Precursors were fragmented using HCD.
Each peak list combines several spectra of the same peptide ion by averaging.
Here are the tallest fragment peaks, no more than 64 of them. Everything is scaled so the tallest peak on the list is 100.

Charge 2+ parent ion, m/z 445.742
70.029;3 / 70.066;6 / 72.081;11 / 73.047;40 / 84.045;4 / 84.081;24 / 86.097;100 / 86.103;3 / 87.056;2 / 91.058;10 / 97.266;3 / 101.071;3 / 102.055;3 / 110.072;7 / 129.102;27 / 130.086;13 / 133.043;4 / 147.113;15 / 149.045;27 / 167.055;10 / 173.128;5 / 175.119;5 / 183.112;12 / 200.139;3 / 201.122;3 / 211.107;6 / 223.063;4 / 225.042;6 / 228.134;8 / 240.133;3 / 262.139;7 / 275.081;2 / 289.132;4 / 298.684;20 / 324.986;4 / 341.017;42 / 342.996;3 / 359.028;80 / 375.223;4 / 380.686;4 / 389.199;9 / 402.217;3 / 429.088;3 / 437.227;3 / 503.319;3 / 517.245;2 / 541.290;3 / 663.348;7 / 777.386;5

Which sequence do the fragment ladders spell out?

The uncharged mass of the precursor at m/z 445.742 (2+) is 889.469 Da.

y ladder as read from the C-terminus, with water plus a proton (19.018) as the base:
y1 147.113: +128.095 = K
y2 262.139: +115.026 = D
y3 375.223: +113.084 = L/I
y4 503.319: +128.096 = K
y? 663.348: +160.029 = tentatively C + G, order unknown
y? 777.386: +114.038 = N
The whole peptide (MH+) lies 113.09 above the last y ion, matching L/I

What the steps support is LN[160.029]KLDK; they leave the rest open. L stands for leucine or isoleucine, which have the same mass.

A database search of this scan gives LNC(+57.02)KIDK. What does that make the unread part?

- C(+57.02): calculated 160.031, observed 160.029
Peptide mass: 889.469 Da (calculated).

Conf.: very high
Ions assigned: 147.113 (y1) | 262.139 (y2) | 375.223 (y3) | 503.319 (y4) | 663.348 (y5) | 777.386 (y6) | 389.199 (y6^2) | 228.134 (b2) | 129.102 (y1-18) | 130.086 (y1-17) | 380.686 (y6-17^2) | 211.107 (b2-17) | 200.139 (a2) | 437.227 (precursor-17^2) | 402.217 (internal-C(+57.02)KI) | 517.245 (internal-C(+57.02)KID) | 84.081 (K-17 immonium) | 86.097 (L/I immonium) | 87.056 (N immonium) | 133.043 (C(cam) immonium)